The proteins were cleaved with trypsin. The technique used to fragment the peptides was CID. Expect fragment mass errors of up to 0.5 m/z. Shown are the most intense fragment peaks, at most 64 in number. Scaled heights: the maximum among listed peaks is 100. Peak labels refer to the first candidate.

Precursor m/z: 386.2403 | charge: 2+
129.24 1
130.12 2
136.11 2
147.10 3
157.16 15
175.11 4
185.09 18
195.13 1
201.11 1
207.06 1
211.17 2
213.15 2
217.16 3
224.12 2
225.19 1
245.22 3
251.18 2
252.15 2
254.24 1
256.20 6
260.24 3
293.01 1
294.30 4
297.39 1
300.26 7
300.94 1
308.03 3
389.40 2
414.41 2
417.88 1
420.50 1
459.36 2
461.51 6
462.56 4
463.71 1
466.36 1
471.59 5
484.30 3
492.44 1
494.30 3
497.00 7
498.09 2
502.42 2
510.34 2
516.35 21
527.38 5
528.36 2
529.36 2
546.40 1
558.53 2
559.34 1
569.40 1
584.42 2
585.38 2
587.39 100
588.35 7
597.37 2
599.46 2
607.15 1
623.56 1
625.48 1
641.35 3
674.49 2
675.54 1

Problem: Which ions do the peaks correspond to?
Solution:
* 175.11 = y1
* 516.35 = y4
* 587.39 = y5
* 294.30 = y5++
* 185.09 = b2
* 256.20 = b3
* 484.30 = b5
* 157.16 = a2 or y1-H2O
* 588.35 = y5 isotope

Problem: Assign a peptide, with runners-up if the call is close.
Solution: ALAEVLR
Estimated confidence: 85%